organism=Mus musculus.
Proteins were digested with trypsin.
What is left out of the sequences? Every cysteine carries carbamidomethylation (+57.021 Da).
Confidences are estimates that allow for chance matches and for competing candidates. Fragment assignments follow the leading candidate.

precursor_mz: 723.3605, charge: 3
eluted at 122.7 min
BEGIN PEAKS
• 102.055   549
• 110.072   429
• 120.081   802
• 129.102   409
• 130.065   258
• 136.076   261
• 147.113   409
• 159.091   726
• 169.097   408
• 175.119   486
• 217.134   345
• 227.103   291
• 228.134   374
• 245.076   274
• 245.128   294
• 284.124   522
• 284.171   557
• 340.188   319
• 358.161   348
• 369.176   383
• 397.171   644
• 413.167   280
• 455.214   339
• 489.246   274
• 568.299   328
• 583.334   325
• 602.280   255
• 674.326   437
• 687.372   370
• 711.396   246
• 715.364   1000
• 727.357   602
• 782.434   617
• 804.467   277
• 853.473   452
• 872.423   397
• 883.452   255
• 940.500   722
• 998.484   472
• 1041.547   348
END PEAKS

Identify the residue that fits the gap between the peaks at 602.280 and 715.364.
The difference is 113.084, which corresponds to leucine or isoleucine (L/I), residue mass 113.084.

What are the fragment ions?
y1 +K = 147.11 | y2 +H = 284.17 | y4 +WL = 583.33 | y5 +Q = 711.40 | y6 +A = 782.43 | y7 +A = 853.47 | y8 +S = 940.50 | y9 +T = 1041.55 | y13^2+ = 727.36 | b2 +FP = 245.13 | b5 +LED = 602.28 | b6 +I = 715.36 | b8 +PA = 883.45 | b9 +D = 998.48 | y1-H2O = 129.10 | a2 = 217.13 | a6 = 687.37 | int PA = 169.10 | int ED = 245.08 | int PAD = 284.12 | int PLE = 340.19 | int LED = 358.16 | int PADE = 413.17 | int PLED = 455.21 | int PLEDI = 568.30 | immonium E = 102.06 | immonium H = 110.07 | immonium F = 120.08 | immonium W = 159.09

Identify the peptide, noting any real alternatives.
FPLEDIPADETSAAQWLHK (confidence 99%)

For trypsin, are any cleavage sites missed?
Missed sites: 0.